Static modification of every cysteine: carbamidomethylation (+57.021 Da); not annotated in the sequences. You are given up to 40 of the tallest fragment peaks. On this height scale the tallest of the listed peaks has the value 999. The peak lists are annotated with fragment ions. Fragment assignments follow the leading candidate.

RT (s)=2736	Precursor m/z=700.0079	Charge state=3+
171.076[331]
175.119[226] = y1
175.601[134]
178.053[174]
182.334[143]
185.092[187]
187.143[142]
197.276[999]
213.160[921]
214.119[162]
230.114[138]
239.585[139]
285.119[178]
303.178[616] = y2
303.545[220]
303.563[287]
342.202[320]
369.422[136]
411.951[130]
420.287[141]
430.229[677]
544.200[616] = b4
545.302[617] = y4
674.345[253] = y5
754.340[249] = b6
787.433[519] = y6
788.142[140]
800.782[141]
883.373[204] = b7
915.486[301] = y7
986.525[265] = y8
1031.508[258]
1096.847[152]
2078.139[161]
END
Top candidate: M[+15.9949]VHCPIETQAQLELEQR [confident]
Elemental formula: C87H144N26O30S2
Theoretical neutral mass: 2096.9983 Da
Precursor error: +1.7 ppm
Matched intensity: 38%
Bonds covered: 10 of 16
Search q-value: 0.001
Protein: Retinoic acid receptor responder protein 2 (RARRES2, F7C5F1)
Position in protein: 173-189
Taxon: Equus caballus
Precursor neutral mass: 2097.002 Da
Stretches of unproven order: M1-C4, P5-I6, T8-Q9, L14-E15

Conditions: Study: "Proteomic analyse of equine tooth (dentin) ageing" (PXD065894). Sampled organism(s): Equus caballus. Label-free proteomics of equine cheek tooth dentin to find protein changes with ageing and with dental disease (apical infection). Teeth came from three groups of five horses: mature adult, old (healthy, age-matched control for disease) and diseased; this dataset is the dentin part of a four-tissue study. Recorded for this sample: material: dentin. The enzyme used for digestion was trypsin. Spectra from Q Exactive HF.